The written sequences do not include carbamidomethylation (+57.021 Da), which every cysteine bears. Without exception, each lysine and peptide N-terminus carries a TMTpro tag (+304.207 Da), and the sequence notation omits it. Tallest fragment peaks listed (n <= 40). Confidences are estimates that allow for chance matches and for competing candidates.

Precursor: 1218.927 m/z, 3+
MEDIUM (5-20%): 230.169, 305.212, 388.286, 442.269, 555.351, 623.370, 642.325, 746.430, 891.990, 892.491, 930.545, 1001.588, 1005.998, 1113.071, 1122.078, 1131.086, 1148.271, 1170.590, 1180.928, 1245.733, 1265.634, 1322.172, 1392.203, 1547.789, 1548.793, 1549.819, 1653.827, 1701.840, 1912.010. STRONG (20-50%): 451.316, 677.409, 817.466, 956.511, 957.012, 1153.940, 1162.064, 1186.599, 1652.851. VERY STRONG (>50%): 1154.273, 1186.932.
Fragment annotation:
- 451.316: y1 +K
- 677.409: y3 +PE
- 442.269: b1 +H
- 555.351: b2 +I
- 1245.733: b5 +KEE
- 623.370: b5++
- 746.430: y4-H3PO4
- 817.466: y5-H3PO4
- 930.545: y6-H3PO4
- 1001.588: y7-H3PO4
- 1547.789: y12-H3PO4
- 891.990: b10-H3PO4++
- 1912.010: b11-H3PO4
- 956.511: b11-H3PO4++
- 305.212: intact tag
- 892.491: b10-H3PO4++ isotope
- 957.012: b11-H3PO4++ isotope
- 1548.793: y12-H3PO4 isotope
Interpretation: HIKEEPLS[Phospho]EEEPCTSTAIAS[Phospho]PEK
Conf.: 99%
Modified residues: phosphorylation on S8 and phosphorylation on S20
Elemental formula: C133[13C]21H253N31[15N]6O57P2S
Calculated mass: 3653.7759 Da
Intensity explained: 41%
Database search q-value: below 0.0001
Protein match: Nucleolar protein 58 (NOP58, Q9Y2X3)
Stretches of unproven order: K3-E5, P6-S20, P21-E22

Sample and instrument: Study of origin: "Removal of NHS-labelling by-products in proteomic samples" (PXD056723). Organisms in this study: Homo sapiens and Bos taurus. Experimental condition: strain: Expi293; material: cell line tryptic peptides; treatment: pooled quench conditions; extract: phosphopeptide enriched (Zr IMAC); pooled channels: Tris, hydroxylamine, methylamine quench. Digest: trypsin. Run on Orbitrap Ascend, fragmented with HCD.